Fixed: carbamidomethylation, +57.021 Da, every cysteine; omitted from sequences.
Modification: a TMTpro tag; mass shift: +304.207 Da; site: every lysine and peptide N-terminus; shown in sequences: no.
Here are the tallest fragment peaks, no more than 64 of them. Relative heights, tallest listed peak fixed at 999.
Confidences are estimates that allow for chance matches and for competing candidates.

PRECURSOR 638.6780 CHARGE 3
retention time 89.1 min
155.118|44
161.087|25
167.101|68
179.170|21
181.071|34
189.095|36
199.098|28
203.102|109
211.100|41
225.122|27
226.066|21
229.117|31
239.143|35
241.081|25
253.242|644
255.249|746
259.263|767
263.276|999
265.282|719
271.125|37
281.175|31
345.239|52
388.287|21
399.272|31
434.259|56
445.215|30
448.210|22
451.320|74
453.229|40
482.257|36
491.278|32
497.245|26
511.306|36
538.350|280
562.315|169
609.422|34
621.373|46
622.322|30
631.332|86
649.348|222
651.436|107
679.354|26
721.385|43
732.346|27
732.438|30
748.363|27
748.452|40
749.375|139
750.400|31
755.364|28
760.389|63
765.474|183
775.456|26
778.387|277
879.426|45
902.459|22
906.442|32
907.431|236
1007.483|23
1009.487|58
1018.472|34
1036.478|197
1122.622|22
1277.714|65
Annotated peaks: b1 = 434.259, y1 = 451.320, b2 = 491.278, y2 = 538.350, b3 = 562.315, b4-H2O = 631.332, b4 = 649.348, y3 = 651.436, y4-NH3 = 748.452, a5 = 750.400, y4 = 765.474, b5 = 778.387, b6 = 907.431, b7-H2O = 1018.472, b7 = 1036.478
First choice: EGASEEEINLSK
Estimated confidence: very high
Calculated monoisotopic mass: 1913.0239 Da | Intensity explained: 27% | Bonds covered: 11 of 11 | Measured neutral mass: 1913.012 Da | Order not fixed by the main ion series: none

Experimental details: The biological material was derived from Cricetulus griseus. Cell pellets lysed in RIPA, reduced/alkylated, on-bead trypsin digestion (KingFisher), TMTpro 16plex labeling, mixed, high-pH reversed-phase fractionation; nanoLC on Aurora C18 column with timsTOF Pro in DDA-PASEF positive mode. Recorded for this sample: run type: fraction series; strain: CHO-K1 GS; material: cells; extract: tryptic peptides, high pH reversed-phase fraction; fraction: fraction 1. Protease: trypsin. Acquisition was done on timsTOF Pro.